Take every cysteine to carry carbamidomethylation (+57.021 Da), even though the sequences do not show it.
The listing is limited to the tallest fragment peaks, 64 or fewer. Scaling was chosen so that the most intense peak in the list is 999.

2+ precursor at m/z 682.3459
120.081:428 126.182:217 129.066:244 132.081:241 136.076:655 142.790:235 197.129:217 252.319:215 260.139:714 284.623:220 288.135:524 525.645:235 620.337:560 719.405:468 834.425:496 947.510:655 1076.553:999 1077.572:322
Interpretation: TWELDVGTLSSR (prob. 0.90)
PTMs: none
Chemical formula: C59H94N16O21
Mass error: -0.5 ppm
Explained intensity: 58%
Protein match: Uncharacterized protein LOC111374345 (OLEA9_A001395, A0A8S0PHE8)
Protein's organism: Olea europaea
Fragment assignments:
m/z 620.34: y6
m/z 719.41: y7
m/z 834.43: y8
m/z 947.51: y9
m/z 1076.55: y10
m/z 288.14: b2
m/z 260.14: a2

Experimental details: Origin (species): Olea europaea subsp. europaea. The sample: strain: cultivar Galega vulgar, embryogenic line; material: conditioned culture medium (secretome). Proteins were subjected to digestion with trypsin. Mass spectrometer: Orbitrap Exploris 240.